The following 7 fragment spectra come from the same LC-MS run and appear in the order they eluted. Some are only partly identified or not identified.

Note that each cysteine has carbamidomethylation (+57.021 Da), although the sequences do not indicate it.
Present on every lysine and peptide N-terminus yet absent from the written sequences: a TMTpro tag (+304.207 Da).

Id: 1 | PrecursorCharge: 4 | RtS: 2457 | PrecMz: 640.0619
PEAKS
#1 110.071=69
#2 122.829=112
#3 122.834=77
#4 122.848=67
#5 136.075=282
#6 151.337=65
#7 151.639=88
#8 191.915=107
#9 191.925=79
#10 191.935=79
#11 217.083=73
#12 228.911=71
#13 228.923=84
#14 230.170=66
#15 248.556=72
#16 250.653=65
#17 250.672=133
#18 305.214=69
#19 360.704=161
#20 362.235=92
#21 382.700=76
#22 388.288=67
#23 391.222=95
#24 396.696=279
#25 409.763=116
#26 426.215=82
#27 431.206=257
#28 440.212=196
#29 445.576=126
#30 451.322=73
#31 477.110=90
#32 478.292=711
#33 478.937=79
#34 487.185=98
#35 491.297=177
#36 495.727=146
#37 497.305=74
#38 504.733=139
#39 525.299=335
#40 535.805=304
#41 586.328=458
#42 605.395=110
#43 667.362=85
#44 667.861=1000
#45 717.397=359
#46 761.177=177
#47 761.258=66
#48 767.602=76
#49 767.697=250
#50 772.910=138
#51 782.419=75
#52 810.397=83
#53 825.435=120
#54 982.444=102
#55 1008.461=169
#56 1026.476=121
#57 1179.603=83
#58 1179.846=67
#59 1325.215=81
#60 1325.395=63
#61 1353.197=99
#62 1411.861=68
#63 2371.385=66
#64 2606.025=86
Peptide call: GYTS[+79.9663]DSEVYTDHGRPGK
Reliability: 55%
Also possible: GYT[+79.9663]SDSEVYTDHGRPGK, probability 40%
Same sequence; the site is what is uncertain.
Peak annotations for the leading candidate: {"110.071": "imm. H", "136.075": "imm. Y", "217.083": "int(SE)", "305.214": "tag ion", "362.235": "b1", "391.222": "y8+++", "409.763": "y5++", "445.576": "y9+++", "451.322": "y1", "478.292": "y6++", "497.305": "a2", "525.299": "b2", "535.805": "y7++", "586.328": "y8++", "605.395": "y3", "667.861": "y9++", "717.397": "y10++", "772.910": "y11-H2O++", "810.397": "b5-H3PO4", "825.435": "y12++", "1008.461": "y15-NH3++", "1026.476": "b7-H3PO4"}

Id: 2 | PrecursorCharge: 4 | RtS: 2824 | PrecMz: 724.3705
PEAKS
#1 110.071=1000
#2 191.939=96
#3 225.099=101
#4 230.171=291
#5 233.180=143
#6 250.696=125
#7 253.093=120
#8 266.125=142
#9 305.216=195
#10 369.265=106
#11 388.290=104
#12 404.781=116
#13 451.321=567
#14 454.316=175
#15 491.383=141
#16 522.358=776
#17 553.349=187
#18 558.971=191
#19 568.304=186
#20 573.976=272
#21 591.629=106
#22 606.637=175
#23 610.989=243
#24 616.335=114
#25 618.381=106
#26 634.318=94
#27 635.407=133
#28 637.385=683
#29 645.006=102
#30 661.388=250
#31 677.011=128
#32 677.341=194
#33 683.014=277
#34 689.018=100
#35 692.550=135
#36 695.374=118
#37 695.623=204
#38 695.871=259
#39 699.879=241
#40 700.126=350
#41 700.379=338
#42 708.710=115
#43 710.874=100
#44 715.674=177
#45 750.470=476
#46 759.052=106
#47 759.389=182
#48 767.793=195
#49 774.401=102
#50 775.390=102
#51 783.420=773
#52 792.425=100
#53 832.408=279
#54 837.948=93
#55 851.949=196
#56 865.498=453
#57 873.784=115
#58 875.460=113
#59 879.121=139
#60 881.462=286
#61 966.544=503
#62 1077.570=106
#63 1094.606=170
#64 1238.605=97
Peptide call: KAVES[+79.9663]TDEDHQTDLDAK
Reliability: 95%
Mods: phosphorylation on S5
Molecular formula: C101[13C]21H200N25[15N]6O46P
Theoretical neutral mass: 2893.4528 Da
Precursor error: +0.0 ppm
Bond coverage: 11 of 16
Order taken from the database: E4-D9
Peak annotations: {"110.071": "imm. H", "225.099": "int(DH-CO)", "253.093": "int(DH)", "266.125": "int(HQ)", "305.216": "tag ion", "369.265": "b1++", "404.781": "b2++", "451.321": "y1", "454.316": "b3++", "522.358": "y2", "553.349": "b5-H3PO4++", "616.335": "y8++", "637.385": "y3", "661.388": "b7-H3PO4++", "699.879": "prec-H3PO4++++", "700.126": "prec-H3PO4++++ 13C", "700.379": "prec-H3PO4++++ 13C2", "715.674": "b13+++", "750.470": "y4", "783.420": "b9-H3PO4++", "832.408": "b9++", "851.949": "b10-H3PO4++", "865.498": "y5", "966.544": "y6", "1077.570": "y7-NH3", "1094.606": "y7"}

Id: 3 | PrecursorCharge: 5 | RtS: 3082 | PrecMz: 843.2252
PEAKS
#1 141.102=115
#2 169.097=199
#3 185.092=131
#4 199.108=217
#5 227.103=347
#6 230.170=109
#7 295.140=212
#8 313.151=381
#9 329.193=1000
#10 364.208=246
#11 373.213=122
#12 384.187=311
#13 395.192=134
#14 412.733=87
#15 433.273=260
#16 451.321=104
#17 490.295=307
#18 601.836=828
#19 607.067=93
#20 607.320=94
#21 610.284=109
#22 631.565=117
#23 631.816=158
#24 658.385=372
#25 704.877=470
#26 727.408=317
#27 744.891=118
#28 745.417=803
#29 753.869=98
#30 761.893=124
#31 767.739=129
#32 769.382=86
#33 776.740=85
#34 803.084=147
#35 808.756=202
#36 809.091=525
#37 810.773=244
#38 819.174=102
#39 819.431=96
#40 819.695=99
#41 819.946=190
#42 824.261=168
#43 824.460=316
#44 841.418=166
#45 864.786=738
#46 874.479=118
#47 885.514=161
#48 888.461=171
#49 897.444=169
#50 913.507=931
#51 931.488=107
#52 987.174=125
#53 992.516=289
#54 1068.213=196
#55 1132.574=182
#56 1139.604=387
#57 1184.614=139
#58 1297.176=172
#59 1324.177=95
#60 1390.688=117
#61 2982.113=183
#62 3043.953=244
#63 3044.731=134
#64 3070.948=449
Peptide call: QGPASPAPEPSQAPAPPSPTRPAPDHS[+79.9663]PPLTRPPDGPR
Reliability: 85%
Mods: phosphorylation on S27
Molecular formula: C175[13C]7H285N52[15N]2O59P
Theoretical neutral mass: 4211.0874 Da
Precursor error: +0.5 ppm
Bond coverage: 11 of 37
Order taken from the database: P3-A4, P6-A7, P8-E9, P10-A13, P14-A15, P16-D25, H26-S27, P28-D35, G36-R38
Peak annotations: {"141.102": "int(PA-CO)", "169.097": "int(PA)", "185.092": "int(SP)", "199.108": "int(PT)", "227.103": "int(PE)", "295.140": "int(PSQ-H2O)", "313.151": "int(PSQ)", "329.193": "y3", "384.187": "int(PSQA)", "395.192": "int(PAPE)", "433.273": "b1", "490.295": "b2", "601.836": "y11++", "610.284": "int(PEPSQA)", "658.385": "b4", "704.877": "y13-H3PO4++", "727.408": "b5-H2O", "745.417": "b5", "753.869": "y13++", "824.460": "b6-H2O", "841.418": "y23+++", "885.514": "a7", "897.444": "y25+++", "913.507": "b7", "1139.604": "b9"}

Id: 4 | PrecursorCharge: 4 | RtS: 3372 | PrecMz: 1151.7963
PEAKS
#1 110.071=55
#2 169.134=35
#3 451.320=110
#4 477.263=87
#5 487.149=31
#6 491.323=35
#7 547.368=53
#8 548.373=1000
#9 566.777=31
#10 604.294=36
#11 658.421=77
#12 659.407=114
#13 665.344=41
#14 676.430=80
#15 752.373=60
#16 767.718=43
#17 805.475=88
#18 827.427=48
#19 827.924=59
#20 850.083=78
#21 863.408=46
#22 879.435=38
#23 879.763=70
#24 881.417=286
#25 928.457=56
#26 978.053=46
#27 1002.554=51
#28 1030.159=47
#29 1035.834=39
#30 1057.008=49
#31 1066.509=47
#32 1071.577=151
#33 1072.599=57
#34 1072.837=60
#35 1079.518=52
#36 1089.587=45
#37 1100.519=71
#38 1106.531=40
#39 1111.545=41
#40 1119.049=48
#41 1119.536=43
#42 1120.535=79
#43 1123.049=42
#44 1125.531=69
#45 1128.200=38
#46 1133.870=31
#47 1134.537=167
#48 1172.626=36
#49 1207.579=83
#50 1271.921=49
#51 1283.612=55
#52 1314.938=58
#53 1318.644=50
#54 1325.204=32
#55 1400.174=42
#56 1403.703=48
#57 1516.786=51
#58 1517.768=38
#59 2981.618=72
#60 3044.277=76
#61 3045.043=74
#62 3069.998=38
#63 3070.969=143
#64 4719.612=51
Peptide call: GDTSSEPTAGPVLHSDTSSHPTVAYSSNQTTSS[+79.9663]QEQPK
Reliability: 80%
Also possible: GDTSSEPTAGPVLHSDTSSHPTVAYSSNQTTS[+79.9663]SQEQPK, probability 10%
Same sequence; the site is what is uncertain.
Peak annotations for the leading candidate: {"110.071": "imm. H", "451.320": "y1", "477.263": "b2", "548.373": "y2", "658.421": "y3-H2O", "659.407": "y3-NH3", "665.344": "b4", "676.430": "y3", "752.373": "b5", "805.475": "y4", "827.427": "b14++", "827.924": "b14++ 13C", "863.408": "b6-H2O", "879.435": "b24+++", "879.763": "b24+++ 13C", "881.417": "b6", "928.457": "b16++", "1002.554": "y6-H3PO4", "1057.008": "b19-H2O++", "1079.518": "b8", "1089.587": "y7-H3PO4", "1100.519": "y6", "1120.535": "y17++", "1125.531": "b20-H2O++", "1134.537": "b20++", "1207.579": "b10", "1318.644": "b24++", "1400.174": "b25++", "1403.703": "b12", "1516.786": "b13"}

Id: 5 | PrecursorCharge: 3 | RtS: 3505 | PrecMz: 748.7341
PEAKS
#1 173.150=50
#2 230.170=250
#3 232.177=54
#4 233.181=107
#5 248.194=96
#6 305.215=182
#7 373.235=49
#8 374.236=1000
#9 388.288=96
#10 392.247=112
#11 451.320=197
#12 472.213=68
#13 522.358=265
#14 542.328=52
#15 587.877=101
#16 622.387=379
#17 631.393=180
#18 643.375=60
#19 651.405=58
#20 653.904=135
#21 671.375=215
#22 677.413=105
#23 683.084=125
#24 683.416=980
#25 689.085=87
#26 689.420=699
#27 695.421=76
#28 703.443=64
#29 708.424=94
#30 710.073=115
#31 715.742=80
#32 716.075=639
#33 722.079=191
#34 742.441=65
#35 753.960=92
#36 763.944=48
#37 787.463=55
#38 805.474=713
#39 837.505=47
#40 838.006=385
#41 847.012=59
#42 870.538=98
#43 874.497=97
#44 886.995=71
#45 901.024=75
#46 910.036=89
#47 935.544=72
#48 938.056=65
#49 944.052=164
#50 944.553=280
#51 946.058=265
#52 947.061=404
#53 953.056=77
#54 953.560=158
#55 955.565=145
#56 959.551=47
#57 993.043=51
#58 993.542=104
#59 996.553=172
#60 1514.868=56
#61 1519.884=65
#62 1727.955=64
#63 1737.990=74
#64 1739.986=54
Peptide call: S[+79.9663]PATVKS[+79.9663]PGEAK
Reliability: 99%
Mods: phosphorylation on S1 and phosphorylation on S7
Molecular formula: C74[13C]21H163N17[15N]6O33P2
Theoretical neutral mass: 2243.1786 Da
Precursor error: +0.9 ppm
Bond coverage: 6 of 11
Order taken from the database: P2-S7
Peak annotations: {"305.215": "tag ion", "451.320": "y1", "472.213": "b1", "522.358": "y2", "542.328": "b3-H3PO4", "587.877": "b6-H3PO4++", "643.375": "b4-H3PO4", "651.405": "y3", "653.904": "y7-H3PO4++", "671.375": "b7-H3PO4++", "703.443": "y8-H3PO4++", "708.424": "y4", "716.075": "prec-H3PO4+++", "742.441": "b5-H3PO4", "753.960": "y9-H3PO4++", "787.463": "y5-H2O", "805.474": "y5", "838.006": "y11-H3PO4++", "874.497": "y6-H3PO4", "886.995": "y11++"}

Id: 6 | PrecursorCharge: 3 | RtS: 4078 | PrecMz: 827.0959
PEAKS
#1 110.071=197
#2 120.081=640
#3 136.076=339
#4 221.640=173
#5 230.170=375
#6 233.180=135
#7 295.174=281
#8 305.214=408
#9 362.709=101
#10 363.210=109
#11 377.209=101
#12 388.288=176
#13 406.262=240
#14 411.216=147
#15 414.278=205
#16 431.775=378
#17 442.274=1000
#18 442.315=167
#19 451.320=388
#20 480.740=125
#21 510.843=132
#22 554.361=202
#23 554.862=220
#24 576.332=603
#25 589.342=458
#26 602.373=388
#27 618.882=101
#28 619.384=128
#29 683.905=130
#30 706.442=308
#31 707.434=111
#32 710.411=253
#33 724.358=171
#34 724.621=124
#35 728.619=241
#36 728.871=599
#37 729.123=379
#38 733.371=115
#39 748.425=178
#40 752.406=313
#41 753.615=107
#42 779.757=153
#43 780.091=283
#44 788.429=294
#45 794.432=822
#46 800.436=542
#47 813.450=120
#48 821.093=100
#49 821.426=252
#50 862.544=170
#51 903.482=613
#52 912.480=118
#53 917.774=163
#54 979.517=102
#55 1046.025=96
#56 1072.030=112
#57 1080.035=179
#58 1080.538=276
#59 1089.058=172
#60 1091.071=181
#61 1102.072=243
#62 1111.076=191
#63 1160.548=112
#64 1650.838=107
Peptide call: TTS[+79.9663]PSSDTDLLDRPASK
Reliability: 85%
Also possible: TT[+79.9663]SPSSDTDLLDRPASK, probability 5%
Same sequence; the site is what is uncertain.
Mods: phosphorylation on S3
Molecular formula: C89[13C]14H174N23[15N]4O40P
Theoretical neutral mass: 2478.2500 Da
Precursor error: +6.4 ppm
Bond coverage: 7 of 16
Order taken from the database: T2-S3, P4-D7, T8-D9, L10-D12, P14-S16
Peak annotations for the leading candidate: {"305.214": "tag ion", "406.262": "b1", "431.775": "y5++", "451.320": "y1", "576.332": "b3-H3PO4", "602.373": "y8++", "706.442": "y4", "710.411": "y10++", "794.432": "prec-H3PO4+++", "821.093": "prec-H2O+++", "821.426": "prec-H2O+++ 13C", "862.544": "y5", "903.482": "y14++"}

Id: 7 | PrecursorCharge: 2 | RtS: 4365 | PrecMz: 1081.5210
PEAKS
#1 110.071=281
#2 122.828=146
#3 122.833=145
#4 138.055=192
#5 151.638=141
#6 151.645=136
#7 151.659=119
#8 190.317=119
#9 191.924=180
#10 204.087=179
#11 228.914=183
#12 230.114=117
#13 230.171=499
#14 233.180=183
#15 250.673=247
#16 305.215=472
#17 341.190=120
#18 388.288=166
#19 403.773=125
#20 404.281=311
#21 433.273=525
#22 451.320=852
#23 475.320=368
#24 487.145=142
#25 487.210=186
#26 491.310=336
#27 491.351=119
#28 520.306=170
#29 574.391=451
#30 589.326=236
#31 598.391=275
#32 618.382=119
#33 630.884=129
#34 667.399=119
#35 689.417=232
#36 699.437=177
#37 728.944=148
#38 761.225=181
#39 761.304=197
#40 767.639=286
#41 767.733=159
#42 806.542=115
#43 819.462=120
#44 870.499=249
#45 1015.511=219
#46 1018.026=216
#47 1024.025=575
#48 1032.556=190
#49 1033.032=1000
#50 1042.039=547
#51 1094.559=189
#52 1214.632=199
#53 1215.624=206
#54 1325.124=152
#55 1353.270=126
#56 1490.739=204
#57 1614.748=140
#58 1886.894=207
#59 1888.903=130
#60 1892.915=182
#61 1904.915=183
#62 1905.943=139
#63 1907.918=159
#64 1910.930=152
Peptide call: QSS[+79.9663]FNSQEGNTFK
Reliability: 98%
Mods: phosphorylation on S3
Molecular formula: C78[13C]14H143N20[15N]4O33P
Theoretical neutral mass: 2161.0338 Da
Precursor error: -2.9 ppm
Bond coverage: 7 of 12
Order taken from the database: S3-N5, S6-E8, G9-N10
Peak annotations: {"305.215": "tag ion", "433.273": "b1", "451.320": "y1", "520.306": "b2", "589.326": "b3-H3PO4", "598.391": "y2", "699.437": "y3", "870.499": "y5", "1214.632": "y8"}

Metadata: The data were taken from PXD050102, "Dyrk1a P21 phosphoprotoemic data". The sample material stems from Mus musculus. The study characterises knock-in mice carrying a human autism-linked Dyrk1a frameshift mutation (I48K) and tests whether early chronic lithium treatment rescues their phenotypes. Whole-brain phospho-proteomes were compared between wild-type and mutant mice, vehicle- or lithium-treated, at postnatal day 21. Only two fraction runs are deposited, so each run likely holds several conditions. Sample details: material: whole brain; time: postnatal day 21; extract: phosphopeptide immunoaffinity enrichment. Digest: trypsin. The peptide ions were fragmented by HCD; the mass spectrometer was Orbitrap Fusion.